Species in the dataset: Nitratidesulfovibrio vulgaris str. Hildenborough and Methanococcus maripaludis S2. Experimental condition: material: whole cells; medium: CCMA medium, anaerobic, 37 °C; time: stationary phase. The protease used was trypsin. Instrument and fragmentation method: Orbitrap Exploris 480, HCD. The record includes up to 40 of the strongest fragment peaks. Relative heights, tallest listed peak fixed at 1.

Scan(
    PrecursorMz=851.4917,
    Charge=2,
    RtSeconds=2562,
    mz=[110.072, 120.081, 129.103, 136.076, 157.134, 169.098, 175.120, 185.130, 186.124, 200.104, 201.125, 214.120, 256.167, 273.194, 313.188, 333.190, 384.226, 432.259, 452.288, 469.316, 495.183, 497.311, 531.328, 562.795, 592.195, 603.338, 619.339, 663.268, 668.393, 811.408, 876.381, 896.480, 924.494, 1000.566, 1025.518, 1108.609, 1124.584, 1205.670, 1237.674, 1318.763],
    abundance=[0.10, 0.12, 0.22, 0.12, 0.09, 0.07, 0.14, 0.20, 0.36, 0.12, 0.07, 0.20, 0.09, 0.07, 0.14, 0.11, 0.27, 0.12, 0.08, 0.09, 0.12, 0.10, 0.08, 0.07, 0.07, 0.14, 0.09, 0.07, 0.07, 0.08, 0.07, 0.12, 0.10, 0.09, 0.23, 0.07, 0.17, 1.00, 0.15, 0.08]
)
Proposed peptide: ALAQLPALLEQLEHR
Estimated confidence: 99%
Modifications: none
Chemical formula: C76H128N22O22
Error: +6.7 ppm
From protein: Iron-sulfur cluster-binding protein (DVU_1782, Q72B56)
Position in protein: 61-75
Organism: Nitratidesulfovibrio vulgaris
Observed mass: 1700.969 Da
Ion assignments: immonium H = 110.072, a2+ = 157.134, int. PA = 169.098, y1+ = 175.120, b2+ = 185.130, int. AQ = 200.104, b3+ = 256.167, int. LAQ = 313.188, b4+ = 384.226, a5+ = 469.316, b5+ = 497.311, y10++ = 603.338, y6+ = 811.408, y7+ = 924.494, y9+ = 1108.609, y10+ = 1205.670, y11+ = 1318.763